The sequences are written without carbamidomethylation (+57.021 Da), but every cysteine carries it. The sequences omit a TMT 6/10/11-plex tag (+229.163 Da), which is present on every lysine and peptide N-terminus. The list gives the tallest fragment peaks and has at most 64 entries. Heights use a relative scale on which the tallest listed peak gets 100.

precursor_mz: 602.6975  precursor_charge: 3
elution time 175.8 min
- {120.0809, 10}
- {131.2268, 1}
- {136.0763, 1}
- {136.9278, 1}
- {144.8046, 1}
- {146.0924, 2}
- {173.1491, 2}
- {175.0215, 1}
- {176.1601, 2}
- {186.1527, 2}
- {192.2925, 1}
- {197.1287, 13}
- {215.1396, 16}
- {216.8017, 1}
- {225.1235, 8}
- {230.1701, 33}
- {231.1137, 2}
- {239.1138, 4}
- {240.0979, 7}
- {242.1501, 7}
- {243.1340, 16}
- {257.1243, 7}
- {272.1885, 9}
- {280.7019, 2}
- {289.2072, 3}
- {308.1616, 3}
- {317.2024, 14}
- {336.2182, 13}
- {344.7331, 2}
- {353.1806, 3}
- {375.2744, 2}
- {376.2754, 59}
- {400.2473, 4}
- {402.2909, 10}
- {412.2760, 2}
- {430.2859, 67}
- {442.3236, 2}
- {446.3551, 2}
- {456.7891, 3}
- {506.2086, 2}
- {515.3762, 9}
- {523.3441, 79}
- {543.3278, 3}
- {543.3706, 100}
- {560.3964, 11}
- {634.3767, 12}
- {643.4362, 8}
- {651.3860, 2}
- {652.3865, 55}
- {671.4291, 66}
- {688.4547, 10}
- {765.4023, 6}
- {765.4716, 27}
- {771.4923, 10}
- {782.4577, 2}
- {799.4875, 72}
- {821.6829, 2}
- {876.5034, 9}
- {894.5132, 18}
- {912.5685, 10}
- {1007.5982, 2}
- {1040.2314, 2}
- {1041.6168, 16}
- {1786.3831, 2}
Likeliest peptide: SILQQLEIEFK
Match confidence: almost certain, 99%
Could also be: -
Modifications: only the fixed ones | Calculated monoisotopic mass: 1805.0704 Da | Precursor mass error: +0.1 ppm | Bonds covered: 10 of 10 | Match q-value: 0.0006 | Protein: Eukaryotic initiation factor 4A-II (EIF4A2, Q14240) | Neutral mass: 1805.071 Da | Termini: one end was not made by the enzyme | Order taken from the database: none
What each peak is: {"120.0809": "imm F", "215.1396": "int. LE-CO", "225.1235": "int. LE-H2O", "230.1701": "cleaved tag", "242.1501": "int. LQ", "243.1340": "int. LE", "257.1243": "int. QQ", "289.2072": "a1", "317.2024": "b1", "376.2754": "y1", "402.2909": "a2", "412.2760": "b2-H2O", "430.2859": "b2", "515.3762": "a3", "523.3441": "y2", "543.3706": "b3", "634.3767": "y3-H2O", "643.4362": "a4", "652.3865": "y3", "671.4291": "b4", "765.4716": "y4", "771.4923": "a5", "782.4577": "b5-NH3", "799.4875": "b5", "876.5034": "y5-H2O", "894.5132": "y5", "912.5685": "b6", "1007.5982": "y6", "1041.6168": "b7"}

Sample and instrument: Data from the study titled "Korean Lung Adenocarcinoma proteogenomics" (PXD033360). organism=Homo sapiens. The proteins had been digested by trypsin. The fragmentation method was HCD, and the measurements were made on Q Exactive.